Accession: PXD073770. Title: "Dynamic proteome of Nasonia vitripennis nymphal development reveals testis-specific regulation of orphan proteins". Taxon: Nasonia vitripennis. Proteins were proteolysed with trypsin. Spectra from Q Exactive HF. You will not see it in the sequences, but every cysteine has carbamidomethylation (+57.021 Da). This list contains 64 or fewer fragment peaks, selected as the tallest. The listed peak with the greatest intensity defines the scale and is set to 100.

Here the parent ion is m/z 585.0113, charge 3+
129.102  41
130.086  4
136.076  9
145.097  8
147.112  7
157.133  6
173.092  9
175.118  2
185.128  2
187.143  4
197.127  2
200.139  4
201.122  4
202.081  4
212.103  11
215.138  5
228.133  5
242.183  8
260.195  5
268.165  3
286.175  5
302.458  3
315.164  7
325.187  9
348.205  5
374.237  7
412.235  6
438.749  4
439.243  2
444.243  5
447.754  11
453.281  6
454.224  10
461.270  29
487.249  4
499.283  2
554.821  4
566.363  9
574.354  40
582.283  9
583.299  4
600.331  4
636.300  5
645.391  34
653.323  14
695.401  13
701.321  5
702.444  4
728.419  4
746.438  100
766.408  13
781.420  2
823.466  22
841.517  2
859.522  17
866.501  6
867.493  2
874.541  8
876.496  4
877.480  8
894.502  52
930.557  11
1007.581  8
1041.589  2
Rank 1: KLPNLEQAITALSNLK (confidence 99%)
Monoisotopic mass: 1752.0145 Da
Precursor error: -1.4 ppm
Explained intensity: 90%
Cleavages seen: 13 of 15
Peak identities: 129.10 = y1-H2O; 130.09 = y1-NH3; 145.10 = internal TA-CO; 147.11 = y1; 157.13 = internal AI-CO; 173.09 = internal TA; 185.13 = internal AI; 187.14 = internal IT-CO; 197.13 = internal IT-H2O; 200.14 = internal NL-CO; 201.12 = internal LS; 202.08 = internal SN; 212.10 = internal PN; 215.14 = internal IT; 228.13 = internal NL; 242.18 = b2; 260.20 = y2; 268.17 = internal AIT-H2O; 286.18 = internal AIT; 315.16 = internal LSN; 325.19 = internal LPN; 348.21 = b6++; 374.24 = y3; 412.24 = b7++; 438.75 = b8-H2O++; 439.24 = b8-NH3++; 444.24 = y4-NH3; 447.75 = b8++; 453.28 = b4; 454.22 = internal PNLE; 461.27 = y4; 554.82 = b10++; 566.36 = b5; 574.35 = y5; 582.28 = internal PNLEQ; 645.39 = y6; 653.32 = internal PNLEQA; 695.40 = b6; 728.42 = y7-H2O; 746.44 = y7; 823.47 = b7; 841.52 = y8-H2O; 859.52 = y8; 866.50 = a8; 876.50 = b8-H2O; 877.48 = b8-NH3; 894.50 = b8; 930.56 = y9; 1007.58 = b9; 1041.59 = y10-NH3